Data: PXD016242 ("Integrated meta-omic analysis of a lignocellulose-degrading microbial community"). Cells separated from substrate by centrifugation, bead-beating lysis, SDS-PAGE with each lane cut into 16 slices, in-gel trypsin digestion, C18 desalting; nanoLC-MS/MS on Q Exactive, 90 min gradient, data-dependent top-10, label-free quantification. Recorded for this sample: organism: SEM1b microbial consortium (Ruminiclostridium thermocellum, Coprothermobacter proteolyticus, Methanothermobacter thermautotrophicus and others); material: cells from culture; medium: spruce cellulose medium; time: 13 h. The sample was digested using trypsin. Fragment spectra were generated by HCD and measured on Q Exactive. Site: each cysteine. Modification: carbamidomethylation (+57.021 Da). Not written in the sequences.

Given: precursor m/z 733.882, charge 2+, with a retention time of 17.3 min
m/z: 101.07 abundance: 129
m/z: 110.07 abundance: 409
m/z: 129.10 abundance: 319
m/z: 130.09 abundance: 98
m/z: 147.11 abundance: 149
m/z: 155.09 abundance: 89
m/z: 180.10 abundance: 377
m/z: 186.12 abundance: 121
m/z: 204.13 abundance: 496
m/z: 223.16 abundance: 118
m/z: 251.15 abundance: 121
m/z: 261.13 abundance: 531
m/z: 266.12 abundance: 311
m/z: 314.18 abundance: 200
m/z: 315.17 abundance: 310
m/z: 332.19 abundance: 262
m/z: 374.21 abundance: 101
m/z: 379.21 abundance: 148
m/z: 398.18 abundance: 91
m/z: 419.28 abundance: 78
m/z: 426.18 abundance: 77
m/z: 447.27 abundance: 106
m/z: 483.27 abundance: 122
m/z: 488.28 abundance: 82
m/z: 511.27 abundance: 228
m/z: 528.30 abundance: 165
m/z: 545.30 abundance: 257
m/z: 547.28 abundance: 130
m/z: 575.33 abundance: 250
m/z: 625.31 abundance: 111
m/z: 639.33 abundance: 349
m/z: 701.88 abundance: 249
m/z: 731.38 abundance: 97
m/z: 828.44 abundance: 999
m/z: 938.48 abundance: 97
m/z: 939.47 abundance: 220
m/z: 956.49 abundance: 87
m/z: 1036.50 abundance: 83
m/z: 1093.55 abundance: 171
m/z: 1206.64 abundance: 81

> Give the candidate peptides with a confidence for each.
IM[Oxidation]IHQPWGGVQGK
Reliability: secure
Alternatives: -

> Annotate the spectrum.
{"147.11": "y1+", "204.13": "y2+", "332.19": "y3+", "488.28": "y5+", "545.30": "y6+", "731.38": "y7+", "828.44": "y8+", "956.49": "y9+", "1093.55": "y10+", "547.28": "y10++", "1206.64": "y11+", "261.13": "b2+", "374.21": "b3+", "511.27": "b4+", "639.33": "b5+", "1036.50": "b9+", "129.10": "y1-H2O+", "130.09": "y1-NH3+", "186.12": "y2-H2O+", "314.18": "y3-H2O+", "315.17": "y3-NH3+", "939.47": "y9-NH3+", "447.27": "b4-CH4SO+", "575.33": "b5-CH4SO+", "483.27": "a4+", "701.88": "precursor-CH4SO++", "223.16": "int IH-CO", "251.15": "int IH", "266.12": "int HQ", "379.21": "int IHQ", "398.18": "int M[Oxidation]IH", "625.31": "int PWGGVQ", "101.07": "imm. Q", "110.07": "imm. H"}

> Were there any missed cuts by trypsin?
None.